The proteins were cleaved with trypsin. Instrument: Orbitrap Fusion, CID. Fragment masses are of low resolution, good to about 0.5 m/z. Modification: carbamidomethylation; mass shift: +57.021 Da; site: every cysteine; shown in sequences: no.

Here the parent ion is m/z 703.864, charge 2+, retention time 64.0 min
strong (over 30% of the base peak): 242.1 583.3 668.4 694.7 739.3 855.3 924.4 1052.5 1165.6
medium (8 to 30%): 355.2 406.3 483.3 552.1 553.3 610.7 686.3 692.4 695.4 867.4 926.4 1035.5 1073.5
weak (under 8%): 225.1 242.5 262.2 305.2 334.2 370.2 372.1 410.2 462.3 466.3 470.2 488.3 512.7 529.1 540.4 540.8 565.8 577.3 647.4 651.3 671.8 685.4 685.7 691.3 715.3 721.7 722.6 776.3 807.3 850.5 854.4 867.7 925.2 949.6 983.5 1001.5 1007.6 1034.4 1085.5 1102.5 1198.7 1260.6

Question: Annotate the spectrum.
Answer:
mz,ion
305.2,y3
406.3,y4
553.3,y5
739.3,y7
370.2,y7++
867.4,y8
924.4,y9
1052.5,y10
1165.6,y11
583.3,y11++
647.4,y12++
242.1,b2
355.2,b3
483.3,b4
540.4,b5
854.4,b8
1001.5,b9
1102.5,b10
1260.6,b12
850.5,y8-NH3
1034.4,y10-H2O
1035.5,y10-NH3
225.1,b2-NH3
466.3,b4-NH3
983.5,b9-H2O
1085.5,b10-NH3
668.4,y6 or b6
694.7,precursor-H2O++

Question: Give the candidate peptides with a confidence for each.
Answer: LQLQGQADFTGTK
Probability correct: 99%

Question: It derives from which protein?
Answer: Mitochondrial carrier protein (AB1Y20_003624, A0AB34J5C6), residues 74 to 86.

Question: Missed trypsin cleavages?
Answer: Count: 0.

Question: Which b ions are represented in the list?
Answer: b2, b3, b4, b5, b8, b9, b10 and b12.